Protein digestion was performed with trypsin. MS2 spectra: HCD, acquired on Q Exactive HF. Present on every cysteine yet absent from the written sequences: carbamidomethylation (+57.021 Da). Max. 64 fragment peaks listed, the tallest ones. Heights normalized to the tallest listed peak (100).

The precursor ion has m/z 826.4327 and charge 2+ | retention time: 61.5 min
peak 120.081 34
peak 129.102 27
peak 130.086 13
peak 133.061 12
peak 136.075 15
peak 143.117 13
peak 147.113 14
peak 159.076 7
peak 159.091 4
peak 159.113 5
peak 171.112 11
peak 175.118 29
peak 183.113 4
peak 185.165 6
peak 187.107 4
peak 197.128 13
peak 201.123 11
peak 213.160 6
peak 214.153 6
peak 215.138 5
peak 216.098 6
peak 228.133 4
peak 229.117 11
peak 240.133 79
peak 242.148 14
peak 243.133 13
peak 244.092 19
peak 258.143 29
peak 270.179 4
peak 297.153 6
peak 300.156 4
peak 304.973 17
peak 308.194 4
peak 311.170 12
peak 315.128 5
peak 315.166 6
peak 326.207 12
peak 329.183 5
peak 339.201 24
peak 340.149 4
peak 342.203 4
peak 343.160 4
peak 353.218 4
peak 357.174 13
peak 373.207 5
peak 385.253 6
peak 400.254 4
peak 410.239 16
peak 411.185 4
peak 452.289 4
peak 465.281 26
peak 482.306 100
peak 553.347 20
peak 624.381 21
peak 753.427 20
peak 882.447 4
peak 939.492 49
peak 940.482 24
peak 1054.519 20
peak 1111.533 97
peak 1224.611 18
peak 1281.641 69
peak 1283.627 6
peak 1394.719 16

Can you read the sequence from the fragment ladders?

The precursor sits at m/z 826.4327 with charge 2+, so the neutral mass is 1650.851 Da.

Here is the y series, read from the C-terminus and starting from water plus a proton (19.018):
y1 175.118: +156.100 = R
y3 385.253: +210.135 = maybe L/I + P; order not shown
y4 482.306: +97.053 = P
y5 553.347: +71.041 = A
y6 624.381: +71.034 = A
y7 753.427: +129.046 = E
y 939.492: +186.065 = maybe W, or A + D, or E + G; order not shown
y 1054.519: +115.027 = D
y 1111.533: +57.014 = G
y 1224.611: +113.078 = L/I
y 1281.641: +57.030 = G
y 1394.719: +113.078 = L/I
Step from the final y ion to the whole peptide (MH+): 257.14 = maybe E + K, or R + T; order not shown

b series from the N-terminal end, starting value H+ (1.007):
b2 159.076: +158.069 = maybe A + S, or G + T; order not shown
b3 258.143: +99.067 = V

Result: [158.069]VLGLGD[186.065]EAAP[210.135]R, incomplete where a mass is shown. Leu and Ile weigh the same, so both are written L.

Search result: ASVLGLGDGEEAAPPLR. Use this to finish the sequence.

AS weighs 158.069, for the gap of 158.069.
GE weighs 186.064, for the gap of 186.065.
PL weighs 210.137, for the gap of 210.135.
Peptide mass: 1650.858 Da (calculated).

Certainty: confident
Fragment assignments: {"y4": 482.306, "y11": 1111.533, "b3-H2O": 240.133, "y13": 1281.641, "y9": 939.492, "b3": 258.143, "y1": 175.118, "y4-NH3": 465.281, "y6": 624.381, "y5": 553.347, "y7": 753.427, "y10": 1054.519, "y12": 1224.611, "y14": 1394.719, "b5-H2O": 410.239, "internal LG-CO": 143.117, "internal LG": 171.112, "b2": 159.076, "y3": 385.253, "internal VL": 213.160, "internal VL-CO": 185.165, "internal SV-CO": 159.113, "internal GLG": 228.133, "internal PPL": 308.194, "b4-H2O": 353.218, "internal VLG": 270.179, "internal SV": 187.107, "internal GLGD": 343.160}